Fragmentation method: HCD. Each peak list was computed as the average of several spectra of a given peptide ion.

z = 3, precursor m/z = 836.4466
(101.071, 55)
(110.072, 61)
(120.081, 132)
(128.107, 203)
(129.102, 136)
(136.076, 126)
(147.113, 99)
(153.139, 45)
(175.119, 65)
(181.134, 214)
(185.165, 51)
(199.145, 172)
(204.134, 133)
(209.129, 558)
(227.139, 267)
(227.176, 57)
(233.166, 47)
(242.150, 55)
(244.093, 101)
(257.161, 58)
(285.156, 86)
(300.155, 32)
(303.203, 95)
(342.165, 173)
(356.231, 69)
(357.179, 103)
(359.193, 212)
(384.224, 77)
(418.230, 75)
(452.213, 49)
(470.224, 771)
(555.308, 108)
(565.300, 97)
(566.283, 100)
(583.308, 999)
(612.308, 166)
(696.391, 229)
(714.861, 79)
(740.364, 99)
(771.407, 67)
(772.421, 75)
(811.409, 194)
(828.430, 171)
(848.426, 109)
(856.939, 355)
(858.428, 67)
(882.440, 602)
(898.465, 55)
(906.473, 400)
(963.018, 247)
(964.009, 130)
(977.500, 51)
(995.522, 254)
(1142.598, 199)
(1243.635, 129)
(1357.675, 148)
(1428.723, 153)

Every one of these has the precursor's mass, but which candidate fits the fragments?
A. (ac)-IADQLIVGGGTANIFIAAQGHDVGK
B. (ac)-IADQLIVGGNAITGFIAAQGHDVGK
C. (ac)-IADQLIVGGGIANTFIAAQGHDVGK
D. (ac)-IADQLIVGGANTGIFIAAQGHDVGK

(ac)-IADQLIVGGGIANTFIAAQGHDVGK, listed as C. Matched b and y ions stand at 21 for A, 20 for B, 24 for C and 20 for D.

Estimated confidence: 0.99
Peak labels: 147.11 [y(1)]; 204.13 [y(2)]; 303.20 [y(3)]; 418.23 [y(4)]; 612.31 [y(6)]; 740.36 [y(7)]; 811.41 [y(8)]; 882.44 [y(9)]; 995.52 [y(10)]; 1142.60 [y(11)]; 1243.64 [y(12)]; 1357.68 [y(13)]; 1428.72 [y(14)]; 714.86 [y(14)^2]; 771.41 [y(15)^2]; 828.43 [y(17)^2]; 856.94 [y(18)^2]; 906.47 [y(19)^2]; 963.02 [y(20)^2]; 227.14 [b(2)]; 342.17 [b(3)]; 470.22 [b(4)]; 583.31 [b(5)]; 696.39 [b(6)]; 129.10 [y(1)-H2O]; 977.50 [y(10)-H2O]; 848.43 [y(18)-NH3^2]; 209.13 [b(2)-H2O]; 452.21 [b(4)-H2O]; 565.30 [b(5)-H2O]; 566.28 [b(5)-NH3]; 128.11 [a(1)]; 199.15 [a(2)]; 555.31 [a(5)]; 227.18 [int(LI)]; 242.15 [int(QL)]; 244.09 [int(DQ)]; 285.16 [int(GGGI)]; 357.18 [int(DQL)]; 384.22 [int(IAAQ)]; 101.07 [imm(Q)]; 110.07 [imm(H)]; 120.08 [imm(F)]